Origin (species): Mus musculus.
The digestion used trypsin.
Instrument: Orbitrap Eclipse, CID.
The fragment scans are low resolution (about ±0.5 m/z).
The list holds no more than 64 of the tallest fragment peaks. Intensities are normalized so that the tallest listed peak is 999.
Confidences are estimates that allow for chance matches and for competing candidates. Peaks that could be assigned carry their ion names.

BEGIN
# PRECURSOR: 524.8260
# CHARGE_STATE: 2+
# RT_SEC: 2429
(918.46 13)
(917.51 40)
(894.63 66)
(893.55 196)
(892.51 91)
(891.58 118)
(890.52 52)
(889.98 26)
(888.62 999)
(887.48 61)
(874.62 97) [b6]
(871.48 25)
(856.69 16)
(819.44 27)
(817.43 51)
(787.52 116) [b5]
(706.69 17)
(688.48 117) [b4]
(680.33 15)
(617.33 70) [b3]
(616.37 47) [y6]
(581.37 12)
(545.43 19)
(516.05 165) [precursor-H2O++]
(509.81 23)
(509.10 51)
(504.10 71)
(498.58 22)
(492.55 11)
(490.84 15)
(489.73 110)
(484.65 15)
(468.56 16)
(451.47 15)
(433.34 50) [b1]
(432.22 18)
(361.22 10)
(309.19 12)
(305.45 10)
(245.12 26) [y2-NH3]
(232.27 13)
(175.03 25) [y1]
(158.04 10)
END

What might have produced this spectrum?
(tmtpro)-QALAVSR (confidence 0.99)

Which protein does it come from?
V-type proton ATPase subunit B, brain isoform (Atp6v1b2, P62814), residues 31 to 37.